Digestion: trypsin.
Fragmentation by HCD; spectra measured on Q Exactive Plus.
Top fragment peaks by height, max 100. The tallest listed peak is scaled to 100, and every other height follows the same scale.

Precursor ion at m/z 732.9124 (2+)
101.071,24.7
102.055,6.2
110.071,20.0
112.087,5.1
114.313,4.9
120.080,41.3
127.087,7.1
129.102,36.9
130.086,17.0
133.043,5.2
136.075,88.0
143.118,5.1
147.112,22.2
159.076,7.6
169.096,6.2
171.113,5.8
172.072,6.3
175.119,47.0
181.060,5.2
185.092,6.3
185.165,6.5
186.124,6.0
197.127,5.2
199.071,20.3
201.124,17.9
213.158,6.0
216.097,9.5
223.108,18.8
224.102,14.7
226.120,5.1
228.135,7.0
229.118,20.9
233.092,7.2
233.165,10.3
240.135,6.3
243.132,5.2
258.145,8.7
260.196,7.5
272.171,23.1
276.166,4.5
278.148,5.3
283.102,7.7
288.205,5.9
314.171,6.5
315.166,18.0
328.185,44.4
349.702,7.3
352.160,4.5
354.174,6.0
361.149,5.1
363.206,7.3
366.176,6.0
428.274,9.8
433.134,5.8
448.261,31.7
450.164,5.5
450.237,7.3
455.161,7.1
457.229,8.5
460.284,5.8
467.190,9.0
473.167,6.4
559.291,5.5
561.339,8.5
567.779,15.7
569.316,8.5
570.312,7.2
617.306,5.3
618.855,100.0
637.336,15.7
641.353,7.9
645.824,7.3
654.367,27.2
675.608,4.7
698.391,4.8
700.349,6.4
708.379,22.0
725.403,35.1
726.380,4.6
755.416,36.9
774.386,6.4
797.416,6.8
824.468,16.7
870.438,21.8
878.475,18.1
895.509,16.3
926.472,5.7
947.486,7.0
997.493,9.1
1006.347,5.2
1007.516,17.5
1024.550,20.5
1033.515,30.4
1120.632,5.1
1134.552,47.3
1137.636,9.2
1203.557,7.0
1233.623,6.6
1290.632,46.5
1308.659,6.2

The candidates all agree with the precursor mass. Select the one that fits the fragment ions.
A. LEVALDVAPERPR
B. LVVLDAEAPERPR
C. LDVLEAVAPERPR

Best fit: C
Matched b and y ions: 9 for A, 7 for B and 17 for C.

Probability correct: 0.99
Marked peaks:
| m/z | ion |
|---|---|
| 102.06 | imm. E |
| 112.09 | imm. R-NH3 |
| 175.12 | y1+ |
| 201.12 | a2+ |
| 229.12 | b2+ |
| 272.17 | y2+ |
| 314.17 | int. LEA |
| 328.19 | b3+ |
| 363.21 | y6++ |
| 428.27 | y3+ |
| 448.26 | y8++ |
| 457.23 | int. DVLE |
| 569.32 | y10++ |
| 570.31 | b5+ |
| 618.86 | y11++ |
| 637.34 | y5-NH3+ |
| 641.35 | b6+ |
| 654.37 | y5+ |
| 708.38 | y6-NH3+ |
| 725.40 | y6+ |
| 824.47 | y7+ |
| 878.48 | y8-NH3+ |
| 895.51 | y8+ |
| 1007.52 | y9-NH3+ |
| 1024.55 | y9+ |
| 1137.64 | y10+ |